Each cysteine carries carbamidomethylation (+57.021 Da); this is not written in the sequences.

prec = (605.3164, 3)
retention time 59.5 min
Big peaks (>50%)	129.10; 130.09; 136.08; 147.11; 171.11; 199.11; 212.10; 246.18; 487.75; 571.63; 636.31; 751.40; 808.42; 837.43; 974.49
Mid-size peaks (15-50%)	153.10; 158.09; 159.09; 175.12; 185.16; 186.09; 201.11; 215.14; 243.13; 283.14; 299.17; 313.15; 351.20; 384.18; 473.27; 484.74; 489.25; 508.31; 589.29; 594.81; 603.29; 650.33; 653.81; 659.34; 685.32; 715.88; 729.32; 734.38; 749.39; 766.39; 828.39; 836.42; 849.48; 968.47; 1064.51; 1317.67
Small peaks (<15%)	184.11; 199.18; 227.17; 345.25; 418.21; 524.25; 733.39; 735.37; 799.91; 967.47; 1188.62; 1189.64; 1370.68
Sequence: TPNALETLHAEEYVVK
Match probability: 99%
Mods: none | Precursor error: +0.9 ppm | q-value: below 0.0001 | Protein: Succinate--CoA ligase [GDP-forming] subunit beta, mitochondrial (100123453, A0A7M7QLG8) | Residues: 61-76 | Taxon: Nasonia vitripennis
Peaks accounted for:
y1 147.11
y2 246.18
y3 345.25
y4 508.31
y6 766.39
y7 837.43
y8 974.49
y8++ 487.75
y10 1188.62
y10++ 594.81
y11 1317.67
y11++ 659.34
y12++ 715.88
y13++ 751.40
y14++ 808.42
y15+++ 571.63
b2 199.11
b3 313.15
b4 384.18
b11++ 589.29
b12++ 653.81
y1-H2O 129.10
y1-NH3 130.09
y11-H2O++ 650.33
y14-NH3++ 799.91
a2 171.11
internal NA-CO 158.09
internal PN-CO 184.11
internal NA 186.09
internal PN 212.10
internal TL 215.14
internal LE 243.13
internal PNA 283.14
internal NAL 299.17
imm. Y 136.08

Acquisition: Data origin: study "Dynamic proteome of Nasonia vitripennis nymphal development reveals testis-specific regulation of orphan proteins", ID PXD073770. The sample originates from Nasonia vitripennis. The digesting enzyme was trypsin. Data acquired on Q Exactive HF.